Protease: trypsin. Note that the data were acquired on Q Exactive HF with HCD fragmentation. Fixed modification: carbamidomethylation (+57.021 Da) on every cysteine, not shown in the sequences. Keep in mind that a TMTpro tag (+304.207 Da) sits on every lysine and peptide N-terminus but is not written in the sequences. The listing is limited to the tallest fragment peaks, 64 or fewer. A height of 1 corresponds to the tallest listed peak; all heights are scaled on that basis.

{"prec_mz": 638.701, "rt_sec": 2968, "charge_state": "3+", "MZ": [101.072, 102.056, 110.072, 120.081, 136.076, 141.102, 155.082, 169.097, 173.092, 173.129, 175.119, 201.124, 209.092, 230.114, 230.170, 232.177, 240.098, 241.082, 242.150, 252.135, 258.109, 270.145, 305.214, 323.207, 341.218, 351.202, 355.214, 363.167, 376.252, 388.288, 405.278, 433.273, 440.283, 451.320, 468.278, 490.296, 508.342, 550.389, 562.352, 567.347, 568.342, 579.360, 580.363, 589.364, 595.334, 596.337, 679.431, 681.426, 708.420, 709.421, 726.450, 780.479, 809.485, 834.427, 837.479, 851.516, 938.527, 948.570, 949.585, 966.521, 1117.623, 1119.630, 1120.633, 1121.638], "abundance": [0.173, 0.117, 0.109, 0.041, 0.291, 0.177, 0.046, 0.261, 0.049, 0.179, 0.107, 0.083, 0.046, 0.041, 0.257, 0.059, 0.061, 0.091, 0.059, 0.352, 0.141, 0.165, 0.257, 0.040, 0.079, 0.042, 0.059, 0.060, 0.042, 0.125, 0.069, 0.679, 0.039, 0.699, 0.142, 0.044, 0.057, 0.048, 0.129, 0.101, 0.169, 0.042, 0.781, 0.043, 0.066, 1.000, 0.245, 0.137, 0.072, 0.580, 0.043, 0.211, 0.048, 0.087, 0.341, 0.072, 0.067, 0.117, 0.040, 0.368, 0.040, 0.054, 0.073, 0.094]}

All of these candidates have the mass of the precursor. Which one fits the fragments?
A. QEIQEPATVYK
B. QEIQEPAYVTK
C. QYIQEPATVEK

Answer C: QYIQEPATVEK. The matched b and y ions number 2 for A, 2 for B and 11 for C.

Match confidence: 0.99
Peak annotations: imm(Q) 101.072 | imm(E) 102.056 | imm(Y) 136.076 | int PA-CO 141.102 | int AT-H2O 155.082 | int PA 169.097 | int AT 173.092 | int TV-CO 173.129 | int TV 201.124 | int QE-CO 230.114 | int QE-H2O 240.098 | int IQ 242.150 | int PAT-H2O 252.135 | int QE 258.109 | int PAT 270.145 | cleaved tag 305.214 | a1 405.278 | b1 433.273 | y1 451.320 | y2-H2O 562.352 | a2 568.342 | y2 580.363 | b2 596.337 | y3 679.431 | a3 681.426 | b3 709.421 | y4 780.479 | a4 809.485 | b4 837.479 | y5 851.516 | a5 938.527 | y6 948.570 | b5 966.521